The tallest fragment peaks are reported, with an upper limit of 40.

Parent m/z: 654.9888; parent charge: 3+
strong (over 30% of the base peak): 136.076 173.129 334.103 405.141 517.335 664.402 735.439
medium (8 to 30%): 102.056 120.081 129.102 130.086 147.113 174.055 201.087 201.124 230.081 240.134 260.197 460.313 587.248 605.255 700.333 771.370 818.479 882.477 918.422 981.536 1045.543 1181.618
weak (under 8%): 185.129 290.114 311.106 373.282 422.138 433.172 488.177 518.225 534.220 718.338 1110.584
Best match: TVDW(diox)ALAEYM(ox)AFGSLLK
Reliability: 0.85
Theoretical neutral mass: 1961.9445 Da
Precursor mass error: +0.1 ppm
Order not fixed by the main ion series: T1-V2, D3-W4, A7-E8
Assigned peaks:
102.06 imm. E
120.08 imm. F
129.10 y(1)-H2O
130.09 y(1)-NH3
136.08 imm. Y
147.11 y(1)
173.13 a(2)
185.13 internal AL
201.09 internal AE
201.12 b(2)
260.20 y(2)
290.11 internal W(diox)A
311.11 internal YM(ox)
334.10 internal DW(diox)
373.28 y(3)
405.14 internal DW(diox)A
433.17 internal VDW(diox)
460.31 y(4)
517.34 y(5)
518.23 internal DW(diox)AL
534.22 b(4)
587.25 b(5)-H2O
605.26 b(5)
664.40 y(6)
700.33 b(6)-H2O
718.34 b(6)
735.44 y(7)
771.37 b(7)-H2O
818.48 y(8)-CH4SO
882.48 y(8)
918.42 b(8)
981.54 y(9)-CH4SO
1045.54 y(9)
1110.58 y(10)-CH4SO
1181.62 y(11)-CH4SO

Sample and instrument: Conditions of this sample: material: SDS-PAGE gel band of immunoprecipitate; treatment: immunoprecipitation with monoclonal antibody; extract: antibody pull-down, in-gel digest. The protease here was trypsin. Dissociation method: HCD.